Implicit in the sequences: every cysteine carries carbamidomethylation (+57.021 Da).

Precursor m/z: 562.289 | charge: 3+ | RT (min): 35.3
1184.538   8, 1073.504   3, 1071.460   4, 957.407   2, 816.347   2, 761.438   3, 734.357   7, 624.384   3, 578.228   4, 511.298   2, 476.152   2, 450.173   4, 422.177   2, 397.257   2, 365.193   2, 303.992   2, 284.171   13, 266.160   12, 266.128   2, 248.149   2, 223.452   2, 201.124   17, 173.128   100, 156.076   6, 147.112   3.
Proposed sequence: TVQGSGHQEHINIHK 99%
PTMs: none
Elemental formula: C71H113N25O23
Matched intensity: 78%
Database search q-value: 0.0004
Protein: Src substrate cortactin (CTTN, Q14247)
Protein's organism: Homo sapiens
Neutral mass: 1683.845 Da
Residues the ladder does not order: T1-V2, Q3-E9
Fragment ions: 147.112 y1, 173.128 a2, 201.124 b2, 266.160 y2-H2O, 284.171 y2, 365.193 int HIN, 397.257 y3, 511.298 y4, 624.384 y5, 734.357 y13-NH3(2+), 761.438 y6

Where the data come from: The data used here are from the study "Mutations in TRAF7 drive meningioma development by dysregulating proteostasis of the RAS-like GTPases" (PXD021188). The sample was taken from Homo sapiens. Enzymatic digestion was performed using trypsin. Instrument used: Q Exactive HF.